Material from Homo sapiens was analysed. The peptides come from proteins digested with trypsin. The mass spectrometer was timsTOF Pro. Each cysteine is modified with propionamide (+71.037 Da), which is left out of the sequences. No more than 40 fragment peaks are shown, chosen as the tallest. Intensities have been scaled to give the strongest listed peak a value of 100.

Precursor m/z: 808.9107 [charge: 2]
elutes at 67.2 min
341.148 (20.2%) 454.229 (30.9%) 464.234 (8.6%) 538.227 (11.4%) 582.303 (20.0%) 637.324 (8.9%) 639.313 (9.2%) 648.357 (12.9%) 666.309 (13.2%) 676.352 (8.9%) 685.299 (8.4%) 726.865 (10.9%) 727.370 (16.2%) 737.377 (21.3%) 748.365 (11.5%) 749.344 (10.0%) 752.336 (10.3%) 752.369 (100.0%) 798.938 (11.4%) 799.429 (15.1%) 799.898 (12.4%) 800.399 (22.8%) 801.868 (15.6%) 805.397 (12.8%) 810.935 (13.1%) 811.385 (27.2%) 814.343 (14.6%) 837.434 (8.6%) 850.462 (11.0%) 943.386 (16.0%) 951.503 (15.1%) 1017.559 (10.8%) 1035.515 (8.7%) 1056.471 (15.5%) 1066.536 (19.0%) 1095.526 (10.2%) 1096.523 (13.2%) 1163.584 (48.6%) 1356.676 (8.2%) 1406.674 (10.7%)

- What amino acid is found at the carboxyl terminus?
  R (arginine).

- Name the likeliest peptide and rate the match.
  1) IPDQPDTLCFQIR, probability 0.99

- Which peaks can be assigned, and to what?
  y12(2+): 752.369
y9: 1163.584
b4: 454.229
parent-17(2+): 800.399
y5: 737.377
internal PDQ: 341.148
y9(2+): 582.303
y8: 1066.536
y7: 951.503
b6: 666.309
parent-18(2+): 799.898
y6: 850.462
y11: 1406.674
b7-18: 749.344
y10-18(2+): 637.324